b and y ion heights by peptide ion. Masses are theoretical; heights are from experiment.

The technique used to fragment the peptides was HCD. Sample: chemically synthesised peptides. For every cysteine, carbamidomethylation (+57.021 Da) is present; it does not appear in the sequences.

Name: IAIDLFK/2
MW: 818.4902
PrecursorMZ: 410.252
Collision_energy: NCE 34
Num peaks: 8
147.113 34 y1
185.128 51 b2
294.181 100 y2
407.265 44 y3
413.239 23 b4
522.292 40 y4
635.376 44 y5
706.413 65 y6

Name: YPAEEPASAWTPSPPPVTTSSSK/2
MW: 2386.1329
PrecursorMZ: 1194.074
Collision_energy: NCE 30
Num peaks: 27
234.145 3 y2
261.123 6 b2
321.177 4 y3
332.160 5 b3
408.209 7 y4
461.203 13 b4
509.257 9 y5
590.246 29 b5
610.304 16 y6
687.298 1 b6
758.336 7 b7
806.425 10 y8
845.368 5 b8
899.455 7 y18++
903.478 21 y9
916.405 12 b9
1000.531 100 y10
1087.563 11 y11
1102.484 8 b10
1184.616 63 y12
1203.532 11 b11
1285.663 23 y13
1387.616 6 b13
1471.743 13 y14
1542.780 7 y15
1629.812 4 y16
1797.902 7 y18

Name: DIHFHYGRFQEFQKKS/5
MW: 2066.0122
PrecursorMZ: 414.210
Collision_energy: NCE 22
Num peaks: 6
229.118 20 b2
319.187 20 y5++
325.656 40 b5++
418.891 40 y10+++
473.246 100 y11+++
477.558 40 b11+++

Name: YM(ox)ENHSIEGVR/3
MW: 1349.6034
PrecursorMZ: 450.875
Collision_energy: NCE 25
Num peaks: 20
175.119 6 y1
311.106 10 b2
330.687 1 y6++
331.209 19 y3
346.129 15 b5++
389.645 16 b6++
399.217 12 y7++
440.149 2 b3
446.187 4 b7++
456.238 15 y8++
460.251 44 y4
510.708 3 b8++
520.760 62 y9++
554.192 3 b4
573.336 30 y5
594.277 100 y10++
660.367 29 y6
691.250 4 b5
778.282 4 b6
797.426 3 y7

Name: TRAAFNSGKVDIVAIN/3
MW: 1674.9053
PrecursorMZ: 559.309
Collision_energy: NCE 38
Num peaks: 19
133.061 100 y1
246.145 15 y2
258.156 4 b2
329.193 5 b3
400.230 9 b4
467.249 4 b9++
516.783 21 b10++
547.299 11 b5
574.296 57 b11++
630.838 23 b12++
644.361 3 y6
661.342 14 b6
680.373 10 b13++
715.891 2 b14++
748.374 11 b7
805.395 22 b8
933.490 13 b9
1032.558 6 b10
1147.585 13 b11